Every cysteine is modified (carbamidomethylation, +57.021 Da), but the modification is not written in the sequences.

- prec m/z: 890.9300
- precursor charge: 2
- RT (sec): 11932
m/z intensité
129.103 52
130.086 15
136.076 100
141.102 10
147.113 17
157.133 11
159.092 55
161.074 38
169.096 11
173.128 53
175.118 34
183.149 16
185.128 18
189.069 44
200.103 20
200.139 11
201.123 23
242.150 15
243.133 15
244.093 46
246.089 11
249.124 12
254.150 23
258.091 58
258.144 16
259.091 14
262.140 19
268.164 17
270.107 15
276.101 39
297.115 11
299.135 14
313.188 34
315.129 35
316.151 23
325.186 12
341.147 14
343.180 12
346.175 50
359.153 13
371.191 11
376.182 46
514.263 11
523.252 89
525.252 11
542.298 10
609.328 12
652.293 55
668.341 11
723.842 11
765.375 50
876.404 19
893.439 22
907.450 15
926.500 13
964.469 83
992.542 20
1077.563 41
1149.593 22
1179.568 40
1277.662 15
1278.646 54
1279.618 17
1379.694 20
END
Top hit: GMSIDQALAQLEFNDK as its M+1 isotope
How sure: high
Modified residues: none
Calculated mass: 1778.8509 Da
Share of listed intensity explained: 46%
Bond coverage: 11 of 15
Source protein: Large ribosomal subunit protein uL22m (MRPL22, Q9NWU5)
Organism: Homo sapiens
Observed mass: 1779.845 Da (M+1 peak)
Order not fixed by the main ion series: G1-M2, I4-A7
Fragment assignments: y1 147.113; y2 262.140; y3 376.182; y4 523.252; y5 652.293; y6 765.375; y7 893.439; y8 964.469; y9 1077.563; b2 189.069; b3 276.101; y1-H2O 129.103; y1-NH3 130.086; y3-NH3 359.153; y7-NH3 876.404; b3-H2O 258.091; a2 161.074; QAL internal 313.188; DQA internal 315.129; SID internal 316.151; QLE internal 371.191

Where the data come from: Source species: Homo sapiens. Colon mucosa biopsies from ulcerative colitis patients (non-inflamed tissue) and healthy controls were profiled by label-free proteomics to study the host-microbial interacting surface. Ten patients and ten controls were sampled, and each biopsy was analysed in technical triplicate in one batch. The sample: material: colon mucosa biopsy (sigmoid); clinical group: healthy control; method: nanoLC C18, Q Exactive Plus, positive DDA, label-free. Proteolytic enzyme: trypsin. The fragmentation method was HCD.